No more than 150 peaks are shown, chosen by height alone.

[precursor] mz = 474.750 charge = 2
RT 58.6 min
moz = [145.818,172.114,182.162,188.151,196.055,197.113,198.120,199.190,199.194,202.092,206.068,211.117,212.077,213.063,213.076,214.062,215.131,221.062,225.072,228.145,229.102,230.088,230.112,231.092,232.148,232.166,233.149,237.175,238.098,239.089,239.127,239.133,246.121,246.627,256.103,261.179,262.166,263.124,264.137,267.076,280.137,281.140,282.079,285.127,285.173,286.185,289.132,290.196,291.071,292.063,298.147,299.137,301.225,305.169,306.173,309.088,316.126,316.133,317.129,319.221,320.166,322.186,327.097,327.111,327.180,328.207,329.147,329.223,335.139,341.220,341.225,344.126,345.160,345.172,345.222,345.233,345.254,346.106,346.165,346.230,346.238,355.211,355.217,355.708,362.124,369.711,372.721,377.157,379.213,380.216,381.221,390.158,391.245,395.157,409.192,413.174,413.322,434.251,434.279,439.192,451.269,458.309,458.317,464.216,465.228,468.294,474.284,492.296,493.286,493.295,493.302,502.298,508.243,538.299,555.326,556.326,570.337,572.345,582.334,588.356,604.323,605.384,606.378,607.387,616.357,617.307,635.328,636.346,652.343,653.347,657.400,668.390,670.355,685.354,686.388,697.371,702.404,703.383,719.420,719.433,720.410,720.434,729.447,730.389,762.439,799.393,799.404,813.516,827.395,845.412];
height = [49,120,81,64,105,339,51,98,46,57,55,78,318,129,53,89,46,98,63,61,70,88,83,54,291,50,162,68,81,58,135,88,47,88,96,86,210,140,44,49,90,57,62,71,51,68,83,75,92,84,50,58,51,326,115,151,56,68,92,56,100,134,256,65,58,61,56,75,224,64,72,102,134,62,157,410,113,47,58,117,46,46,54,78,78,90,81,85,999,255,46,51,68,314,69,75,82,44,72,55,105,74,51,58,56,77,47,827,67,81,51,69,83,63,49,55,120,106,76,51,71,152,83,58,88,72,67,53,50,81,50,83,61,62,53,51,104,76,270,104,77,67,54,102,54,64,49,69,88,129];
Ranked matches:
1. DNNLLGRF (99%)
PTMs: none
Formula: C41H65N13O13
Calculated mass: 947.4825 Da
Backbone bonds with an ion: 5 of 7
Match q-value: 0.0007
Measured neutral mass: 947.485 Da
Assignments: 379.21 -> y_3; 492.30 -> y_4; 305.17 -> y_2-NH3; 719.42 -> y_6; 327.10 -> b_3-NH3; 380.22 -> y_3 isotope; 605.38 -> y_5; 322.19 -> y_2; 306.17 -> y_2-NH3 isotope; 702.40 -> y_6-NH3; 344.13 -> b_3; 493.30 -> y_4 isotope; 341.22 -> int(NLL); 316.13 -> a_3; 439.19 -> b_4-H2O; 493.30 -> y_4 isotope; 588.36 -> y_5-NH3; 474.28 -> y_4-H2O; 381.22 -> y_3 2nd isotope

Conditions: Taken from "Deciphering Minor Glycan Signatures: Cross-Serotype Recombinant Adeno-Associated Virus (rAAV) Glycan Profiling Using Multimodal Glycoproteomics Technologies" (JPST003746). Sample details: organism: adeno-associated virus (recombinant vector); strain: AAV serotype 5; material: purified recombinant AAV vector preparation. For digestion, Asp-N was used. MS instrument: timsTOF fleX MALDI-2.